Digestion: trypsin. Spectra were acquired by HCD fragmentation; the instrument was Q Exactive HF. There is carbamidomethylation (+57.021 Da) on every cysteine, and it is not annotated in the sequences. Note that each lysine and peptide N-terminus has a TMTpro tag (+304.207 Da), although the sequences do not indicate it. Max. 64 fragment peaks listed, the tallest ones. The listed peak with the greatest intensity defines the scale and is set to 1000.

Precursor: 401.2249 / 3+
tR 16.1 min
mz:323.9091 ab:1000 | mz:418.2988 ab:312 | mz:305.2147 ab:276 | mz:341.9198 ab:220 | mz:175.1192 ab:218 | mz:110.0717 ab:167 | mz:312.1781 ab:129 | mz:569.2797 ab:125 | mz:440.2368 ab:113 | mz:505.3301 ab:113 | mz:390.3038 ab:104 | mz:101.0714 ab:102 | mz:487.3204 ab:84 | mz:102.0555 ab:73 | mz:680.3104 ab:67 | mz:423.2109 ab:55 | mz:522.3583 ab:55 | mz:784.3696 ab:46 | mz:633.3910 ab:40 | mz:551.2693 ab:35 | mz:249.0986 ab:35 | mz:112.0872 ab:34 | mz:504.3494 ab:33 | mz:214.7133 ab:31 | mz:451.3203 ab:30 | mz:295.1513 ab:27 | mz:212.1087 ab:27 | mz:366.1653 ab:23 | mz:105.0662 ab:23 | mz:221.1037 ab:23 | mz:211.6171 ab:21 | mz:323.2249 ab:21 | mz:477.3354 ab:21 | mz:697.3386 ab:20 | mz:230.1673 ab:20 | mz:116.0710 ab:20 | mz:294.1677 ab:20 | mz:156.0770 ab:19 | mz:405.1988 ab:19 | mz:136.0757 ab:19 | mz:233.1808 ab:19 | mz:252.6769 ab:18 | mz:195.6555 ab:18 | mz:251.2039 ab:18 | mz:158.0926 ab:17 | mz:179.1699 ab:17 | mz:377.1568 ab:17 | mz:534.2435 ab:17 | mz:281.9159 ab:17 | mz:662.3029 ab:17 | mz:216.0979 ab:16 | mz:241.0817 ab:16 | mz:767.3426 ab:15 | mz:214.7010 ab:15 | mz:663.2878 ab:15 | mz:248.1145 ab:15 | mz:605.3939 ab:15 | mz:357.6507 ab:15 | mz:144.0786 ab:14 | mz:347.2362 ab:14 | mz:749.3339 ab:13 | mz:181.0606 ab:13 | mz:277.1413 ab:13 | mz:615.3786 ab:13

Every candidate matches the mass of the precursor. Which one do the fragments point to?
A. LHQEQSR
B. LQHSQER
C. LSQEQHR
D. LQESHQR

C - LSQEQHR. The b and y ions that match come to 3 for A, 3 for B, 9 for C and 4 for D.

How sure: confident
Fragment annotation:
101.0714	imm(Q)
102.0555	imm(E)
110.0717	imm(H)
112.0872	imm(R-NH3)
158.0926	y1-NH3+
175.1192	y1+
212.1087	y3-NH3++
216.0979	int(SQ)
294.1677	y2-H2O+
295.1513	y2-NH3+
305.2147	tag ion
312.1781	y2+
390.3038	a1+
418.2988	b1+
423.2109	y3-NH3+
440.2368	y3+
477.3354	a2+
487.3204	b2-H2O+
505.3301	b2+
551.2693	y4-H2O+
569.2797	y4+
605.3939	a3+
615.3786	b3-H2O+
633.3910	b3+
680.3104	y5-NH3+
697.3386	y5+
767.3426	y6-NH3+
784.3696	y6+